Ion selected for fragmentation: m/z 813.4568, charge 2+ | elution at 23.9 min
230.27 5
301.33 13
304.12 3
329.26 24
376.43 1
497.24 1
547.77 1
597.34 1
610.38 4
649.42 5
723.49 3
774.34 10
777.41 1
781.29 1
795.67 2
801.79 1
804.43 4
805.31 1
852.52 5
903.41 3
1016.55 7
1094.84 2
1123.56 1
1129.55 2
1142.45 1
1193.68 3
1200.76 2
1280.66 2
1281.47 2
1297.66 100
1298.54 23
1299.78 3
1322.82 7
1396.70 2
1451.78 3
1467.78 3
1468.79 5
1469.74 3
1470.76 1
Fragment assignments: y11 at 1297.66; b1 at 329.26; y11 13C at 1298.54; a1 at 301.33; y6 at 774.34; b10 at 1322.82; y8 at 1016.55; y11(2+) at 649.42; b6 at 852.52; b4 at 610.38; p-H2O(2+) at 804.43; b5 at 723.49; y7 at 903.41; b11 at 1451.78; y2 at 304.12; b9 at 1193.68; y9 at 1129.55
Plausible peptides:
1. [TMT6plex]-VPALLENQVEER	99%
Modifications: a TMT 6/10/11-plex tag on the N-terminus
Elemental formula: C68[13C]4H121N18[15N]O23
Mass error: +0.2 ppm
Backbone bonds with an ion: 8 of 11
Source protein: Serine/threonine-protein kinase RIO1 (RIOK1, Q9BRS2)
Residues: 482-493
Order not shown by the fragments: P2-A3, N7-V9

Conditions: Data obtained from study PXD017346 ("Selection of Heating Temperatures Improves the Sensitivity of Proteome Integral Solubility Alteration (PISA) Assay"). The sample derives from Homo sapiens. The study evaluates how the choice of heating temperatures affects the sensitivity of the proteome integral solubility alteration (PISA) thermal shift assay. Human cell line lysate was treated with a ligand (here 10 mM NAD) or control, heated at selected temperatures (52 and 54 °C), and the soluble fractions were compared by TMT-based quantitative proteomics. Recorded for this sample: material: cell line lysate. Protease used: trypsin. Precursors were fragmented using CID; instrument: Orbitrap Fusion. Fragment m/z values are accurate only to about 0.5.